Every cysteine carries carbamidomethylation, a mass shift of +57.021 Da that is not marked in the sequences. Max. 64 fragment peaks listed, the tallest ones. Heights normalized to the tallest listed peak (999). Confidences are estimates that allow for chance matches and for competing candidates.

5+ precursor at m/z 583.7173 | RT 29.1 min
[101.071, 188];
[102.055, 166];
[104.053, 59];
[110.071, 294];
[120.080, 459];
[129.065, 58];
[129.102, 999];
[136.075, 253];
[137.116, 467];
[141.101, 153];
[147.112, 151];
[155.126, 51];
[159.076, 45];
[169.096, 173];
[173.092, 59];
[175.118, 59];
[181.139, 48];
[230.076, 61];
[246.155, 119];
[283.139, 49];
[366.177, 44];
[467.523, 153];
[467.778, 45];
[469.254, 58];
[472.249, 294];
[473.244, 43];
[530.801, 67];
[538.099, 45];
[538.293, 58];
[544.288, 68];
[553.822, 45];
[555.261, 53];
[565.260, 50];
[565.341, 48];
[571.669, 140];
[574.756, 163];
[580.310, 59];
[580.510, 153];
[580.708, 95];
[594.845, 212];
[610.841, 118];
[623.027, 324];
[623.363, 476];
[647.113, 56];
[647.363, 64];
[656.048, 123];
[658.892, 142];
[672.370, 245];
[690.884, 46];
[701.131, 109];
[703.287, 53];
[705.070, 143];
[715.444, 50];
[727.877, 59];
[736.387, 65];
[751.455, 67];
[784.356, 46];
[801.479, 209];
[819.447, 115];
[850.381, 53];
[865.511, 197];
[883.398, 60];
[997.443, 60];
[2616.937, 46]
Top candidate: NDTKEDVFVHQTAIKKNNPRKYLR (confident, 99%)
Modified residues: none; Monoisotopic mass: 2913.5573 Da; Precursor mass error: -2.5 ppm; Bond coverage: 13 of 23; Residues the ladder does not order: N1-D2, T3-K4, E5-D6, T12-A13, N17-L23
What each peak is: imm(Q) (101.07); imm(E) (102.06); imm(H) (110.07); imm(F) (120.08); imm(Y) (136.08); y1 (175.12); b2 (230.08); y8²⁺ (530.80); precursor-NH3⁵⁺ (580.31); precursor-NH3⁵⁺ iso1 (580.51); precursor-NH3⁵⁺ iso2 (580.71); y9²⁺ (594.85); y15³⁺ (623.03); y15³⁺ iso1 (623.36); y16³⁺ (656.05); y10²⁺ (658.89); b6 (703.29); y17³⁺ (705.07); y11²⁺ (715.44); y13²⁺ (801.48); y20³⁺ (819.45); y14²⁺ (865.51)

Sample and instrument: The origin of the sample is Homo sapiens. Recorded for this sample: material: cell lysate; method: SILAC, Q Exactive; silac pair: MCF-10A vs MCF-7. Proteins were digested with trypsin. The peptide ions were fragmented by HCD.